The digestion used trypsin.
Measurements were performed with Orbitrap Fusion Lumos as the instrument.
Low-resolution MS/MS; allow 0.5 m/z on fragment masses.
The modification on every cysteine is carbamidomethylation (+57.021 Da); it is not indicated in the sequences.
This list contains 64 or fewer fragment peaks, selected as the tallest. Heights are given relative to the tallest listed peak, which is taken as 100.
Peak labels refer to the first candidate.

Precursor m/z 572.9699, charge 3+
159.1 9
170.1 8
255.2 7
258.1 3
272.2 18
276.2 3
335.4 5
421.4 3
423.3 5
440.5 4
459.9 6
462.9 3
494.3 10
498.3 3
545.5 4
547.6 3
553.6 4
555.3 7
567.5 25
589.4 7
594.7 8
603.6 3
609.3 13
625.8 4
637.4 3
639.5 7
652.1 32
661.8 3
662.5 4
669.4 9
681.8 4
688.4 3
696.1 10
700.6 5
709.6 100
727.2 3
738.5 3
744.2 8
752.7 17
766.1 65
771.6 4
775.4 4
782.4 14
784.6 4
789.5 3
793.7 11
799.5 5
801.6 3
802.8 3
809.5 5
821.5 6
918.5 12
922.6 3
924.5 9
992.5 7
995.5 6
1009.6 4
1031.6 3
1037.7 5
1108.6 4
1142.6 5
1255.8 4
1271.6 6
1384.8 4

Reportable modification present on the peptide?
Negative.

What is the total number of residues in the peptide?
Number of residues: 14.

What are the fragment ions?
y2+ 276.2, y3+ 423.3, y4+ 494.3, y5+ 609.3, y7+ 821.5, y8+ 918.5, y8++ 459.9, y9+ 1031.6, y10++ 594.7, y11++ 652.1, y12++ 709.6, y13++ 766.1, b6+ 799.5, b8+ 1009.6, b9+ 1108.6, y2-H2O+ 258.1, b5-NH3+ 669.4, b6-NH3+ 782.4, a2+ 272.2, imm W 159.1

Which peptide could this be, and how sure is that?
WIDDRLPIVDAFEK
Estimated confidence: very high, 99%